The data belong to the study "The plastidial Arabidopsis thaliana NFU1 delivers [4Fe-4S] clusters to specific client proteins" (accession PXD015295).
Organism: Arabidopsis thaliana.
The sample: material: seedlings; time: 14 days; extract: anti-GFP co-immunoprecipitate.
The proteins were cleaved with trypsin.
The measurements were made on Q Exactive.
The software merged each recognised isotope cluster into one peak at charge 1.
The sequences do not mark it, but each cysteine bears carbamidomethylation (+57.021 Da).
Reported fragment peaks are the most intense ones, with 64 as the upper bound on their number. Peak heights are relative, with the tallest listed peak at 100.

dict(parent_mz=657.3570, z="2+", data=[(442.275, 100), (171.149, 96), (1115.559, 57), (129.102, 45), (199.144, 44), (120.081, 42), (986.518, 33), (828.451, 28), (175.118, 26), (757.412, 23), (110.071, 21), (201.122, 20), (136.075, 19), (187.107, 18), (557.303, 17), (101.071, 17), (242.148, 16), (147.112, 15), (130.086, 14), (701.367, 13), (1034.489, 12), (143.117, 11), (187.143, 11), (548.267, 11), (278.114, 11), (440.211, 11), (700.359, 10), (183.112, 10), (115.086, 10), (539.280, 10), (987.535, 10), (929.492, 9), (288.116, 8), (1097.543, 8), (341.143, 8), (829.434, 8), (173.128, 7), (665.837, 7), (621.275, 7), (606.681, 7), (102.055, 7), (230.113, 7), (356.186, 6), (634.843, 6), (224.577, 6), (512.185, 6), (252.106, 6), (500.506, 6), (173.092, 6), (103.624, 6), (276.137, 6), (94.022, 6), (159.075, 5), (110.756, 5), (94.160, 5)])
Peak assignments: imm(E) 102.055 | internal-GT 159.075 | a2 171.149 | internal-TA 173.092 | internal-VT-CO 173.128 | y1 175.118 | internal-VT-H2O 183.112 | b2 199.144 | internal-VT 201.122 | internal-GTA 230.113 | internal-EGT 288.116 | y4 442.275 | b6-H2O 539.280 | y5 557.303 | b8 757.412 | y8 828.451 | y9 929.492 | y10 986.518 | y11-H2O 1097.543 | y11 1115.559
Hits:
1) VVEGTAVTDPIGR [firm]
Modifications: none | Calculated monoisotopic mass: 1312.6987 Da | Mass error: +0.6 ppm | Intensity explained: 55% | Bond coverage: 7 of 12 | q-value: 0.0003 | Species: Arabidopsis thaliana | Precursor neutral mass: 1312.699 Da | Residues whose order the peaks leave open: A6-T8, P10-G12